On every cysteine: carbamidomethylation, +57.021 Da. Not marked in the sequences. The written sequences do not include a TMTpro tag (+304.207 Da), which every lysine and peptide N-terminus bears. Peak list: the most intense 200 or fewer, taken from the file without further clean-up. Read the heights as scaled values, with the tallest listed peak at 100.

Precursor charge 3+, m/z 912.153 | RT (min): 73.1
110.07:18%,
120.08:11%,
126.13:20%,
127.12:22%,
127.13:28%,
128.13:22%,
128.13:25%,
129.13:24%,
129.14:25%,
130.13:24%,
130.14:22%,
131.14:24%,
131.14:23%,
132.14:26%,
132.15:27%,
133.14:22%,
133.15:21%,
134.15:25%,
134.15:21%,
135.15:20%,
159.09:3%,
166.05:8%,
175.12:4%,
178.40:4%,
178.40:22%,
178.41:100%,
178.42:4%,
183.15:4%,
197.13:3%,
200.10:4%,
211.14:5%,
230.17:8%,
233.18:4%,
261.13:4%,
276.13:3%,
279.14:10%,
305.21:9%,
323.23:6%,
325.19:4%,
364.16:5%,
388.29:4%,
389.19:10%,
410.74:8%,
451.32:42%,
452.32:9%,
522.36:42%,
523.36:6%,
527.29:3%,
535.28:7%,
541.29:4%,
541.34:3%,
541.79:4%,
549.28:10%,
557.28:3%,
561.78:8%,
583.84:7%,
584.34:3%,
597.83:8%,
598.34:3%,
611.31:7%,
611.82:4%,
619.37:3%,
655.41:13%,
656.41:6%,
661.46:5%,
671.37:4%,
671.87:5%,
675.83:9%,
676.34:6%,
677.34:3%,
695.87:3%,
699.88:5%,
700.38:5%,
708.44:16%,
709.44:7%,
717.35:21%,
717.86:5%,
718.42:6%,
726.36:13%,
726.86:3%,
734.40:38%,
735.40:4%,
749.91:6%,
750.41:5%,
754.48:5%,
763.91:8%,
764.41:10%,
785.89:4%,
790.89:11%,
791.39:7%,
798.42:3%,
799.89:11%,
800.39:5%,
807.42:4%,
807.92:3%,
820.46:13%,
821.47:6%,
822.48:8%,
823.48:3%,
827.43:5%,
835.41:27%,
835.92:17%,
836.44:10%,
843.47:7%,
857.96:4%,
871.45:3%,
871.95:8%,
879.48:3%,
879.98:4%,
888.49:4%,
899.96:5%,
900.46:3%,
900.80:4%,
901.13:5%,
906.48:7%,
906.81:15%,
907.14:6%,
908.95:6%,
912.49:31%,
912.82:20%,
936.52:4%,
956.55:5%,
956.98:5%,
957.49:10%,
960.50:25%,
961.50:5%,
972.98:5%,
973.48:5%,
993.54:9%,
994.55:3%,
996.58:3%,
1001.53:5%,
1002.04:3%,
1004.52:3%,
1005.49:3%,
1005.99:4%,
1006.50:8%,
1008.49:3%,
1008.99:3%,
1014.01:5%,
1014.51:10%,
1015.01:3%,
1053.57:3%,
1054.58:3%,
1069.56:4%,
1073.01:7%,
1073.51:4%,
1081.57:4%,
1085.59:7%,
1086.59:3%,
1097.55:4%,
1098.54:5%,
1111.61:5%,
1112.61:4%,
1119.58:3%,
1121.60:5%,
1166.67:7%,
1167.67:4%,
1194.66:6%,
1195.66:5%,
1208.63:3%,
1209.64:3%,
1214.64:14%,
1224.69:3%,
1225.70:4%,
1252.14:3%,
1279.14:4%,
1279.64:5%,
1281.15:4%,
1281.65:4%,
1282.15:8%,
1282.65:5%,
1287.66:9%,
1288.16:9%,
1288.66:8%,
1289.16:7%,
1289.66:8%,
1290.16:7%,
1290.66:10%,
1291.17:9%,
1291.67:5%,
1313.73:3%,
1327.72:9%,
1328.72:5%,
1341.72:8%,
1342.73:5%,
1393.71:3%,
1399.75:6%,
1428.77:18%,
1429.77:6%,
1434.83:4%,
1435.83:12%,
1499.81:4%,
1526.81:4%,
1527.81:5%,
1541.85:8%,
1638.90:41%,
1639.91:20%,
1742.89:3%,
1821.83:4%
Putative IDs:
1) FRPDNFIFGQSGAGNNWAK, very high
Mods: only the fixed ones | Formula: C113[13C]14H186N30[15N]4O33 | Backbone bonds with an ion: 14 of 18 | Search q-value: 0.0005 | Termini: one end was not made by the enzyme | Residues whose order the peaks leave open: F1-P3, N5-F6, G12-A13
Explained peaks: 120.08 (Imm-F); 126.13 (reporter ion); 127.12 (reporter ion); 127.13 (reporter ion); 128.13 (reporter ion); 128.13 (reporter ion); 129.13 (reporter ion); 129.14 (reporter ion); 130.13 (reporter ion); 130.14 (reporter ion); 131.14 (reporter ion); 131.14 (reporter ion); 132.14 (reporter ion); 132.15 (reporter ion); 133.14 (reporter ion); 133.15 (reporter ion); 134.15 (reporter ion); 134.15 (reporter ion); 135.15 (reporter ion); 159.09 (Imm-W); 305.21 (cleaved tag); 410.74 (b(4) 2+); 451.32 (y(1)); 452.32 (y(1) isotope); 522.36 (y(2)); 523.36 (y(2) isotope); 541.29 (b(6) 2+); 541.79 (b(6) 2+ isotope); 597.83 (b(7) 2+); 598.34 (b(7) 2+ isotope); 671.37 (b(8) 2+); 671.87 (b(8) 2+ isotope); 677.34 (y(16) 3+); 699.88 (b(9) 2+); 700.38 (b(9) 2+ isotope); 708.44 (y(3)); 709.44 (y(3) isotope); 763.91 (b(10) 2+); 764.41 (b(10) 2+ isotope); 798.42 (b(11)-H2O 2+); 807.42 (b(11) 2+); 807.92 (b(11) 2+ isotope); 820.46 (b(4)); 821.47 (b(4) isotope); 822.48 (y(4)); 823.48 (y(4) isotope); 827.43 (y(13) 2+); 871.45 (b(13) 2+); 899.96 (b(14) 2+); 900.46 (b(14) 2+ isotope); 906.48 (precursor-NH3 3+); 906.81 (precursor-NH3 3+ isotope); 907.14 (precursor-NH3 3+ 2nd isotope); 936.52 (y(5)); 956.98 (b(15) 2+); 957.49 (b(15) 2+ isotope); 993.54 (y(6)); 994.55 (y(6) isotope); 1005.49 (b(16)-NH3 2+); 1005.99 (b(16)-NH3 2+ isotope); 1006.50 (y(16)-H2O 2+); 1014.01 (b(16) 2+); 1014.51 (b(16) 2+ isotope); 1015.01 (b(16) 2+ 2nd isotope); 1053.57 (a(6)); 1054.58 (a(6) isotope); 1081.57 (b(6)); 1121.60 (y(8)); 1166.67 (a(7)); 1167.67 (a(7) isotope); 1194.66 (b(7)); 1195.66 (b(7) isotope); 1208.63 (y(9)); 1209.64 (y(9) isotope); 1313.73 (a(8)); 1341.72 (b(8)); 1342.73 (b(8) isotope); 1393.71 (y(11)); 1526.81 (b(10)); 1527.81 (b(10) isotope)

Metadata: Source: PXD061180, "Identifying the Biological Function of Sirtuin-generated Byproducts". organism=Homo sapiens. Conditions of this sample: strain: HCT116; material: cell lysate; extract: soluble fraction after 48-58 °C heat gradient; multiplexed treatments: water control, O-acetyl-ADP-ribose, ADP-ribose, nicotinamide, NAD, AMP (1 mM each). The protein sample was treated with trypsin for digestion. Tandem mass spectra were obtained on Orbitrap Fusion Lumos by means of HCD fragmentation.